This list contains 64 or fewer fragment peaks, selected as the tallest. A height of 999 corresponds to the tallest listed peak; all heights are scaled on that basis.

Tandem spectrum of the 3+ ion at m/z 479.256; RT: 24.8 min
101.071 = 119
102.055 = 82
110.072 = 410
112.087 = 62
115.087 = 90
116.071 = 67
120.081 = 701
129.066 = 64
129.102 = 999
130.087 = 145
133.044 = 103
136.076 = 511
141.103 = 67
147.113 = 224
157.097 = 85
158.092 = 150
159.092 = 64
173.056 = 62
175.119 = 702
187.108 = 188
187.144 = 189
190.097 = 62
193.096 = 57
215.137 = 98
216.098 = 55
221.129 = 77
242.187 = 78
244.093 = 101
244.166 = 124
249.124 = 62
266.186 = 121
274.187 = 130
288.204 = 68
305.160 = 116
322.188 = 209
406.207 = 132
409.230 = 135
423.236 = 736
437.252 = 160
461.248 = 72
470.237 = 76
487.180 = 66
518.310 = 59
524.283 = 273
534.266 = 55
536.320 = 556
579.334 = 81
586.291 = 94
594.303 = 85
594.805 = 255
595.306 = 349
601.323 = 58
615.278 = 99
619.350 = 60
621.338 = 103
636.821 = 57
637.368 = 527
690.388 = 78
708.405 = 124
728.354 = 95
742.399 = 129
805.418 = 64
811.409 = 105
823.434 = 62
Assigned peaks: y1 +R = 175.12 | y2 +F = 322.19 | y3 +T = 423.24 | y4 +L = 536.32 | y5 +T = 637.37 | y6 +A = 708.41 | y7 +D = 823.43 | b2 +IK = 242.19 | b6 = 728.35 | y1-NH3 = 158.09 | y2-NH3 = 305.16 | y3-NH3 = 406.21 | y4-H2O = 518.31 | y6-H2O = 690.39 | y7-H2O = 805.42 | int. NEQD = 487.18 | immonium Q = 101.07 | immonium E = 102.06 | immonium R-NH3 = 112.09 | immonium F = 120.08
Best hit: IKNEQDATLTFR
Estimated confidence: 0.98
Modifications: none
Calculated monoisotopic mass: 1434.7467 Da
Explained intensity: 42%
Backbone bonds with an ion: 8 of 11
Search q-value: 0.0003
Order not shown by the fragments: I1-K2, N3-Q5

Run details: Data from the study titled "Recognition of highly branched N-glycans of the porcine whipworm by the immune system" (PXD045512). Derived from Trichuris suis. Digestion enzyme: trypsin. Acquisition was done on Q Exactive.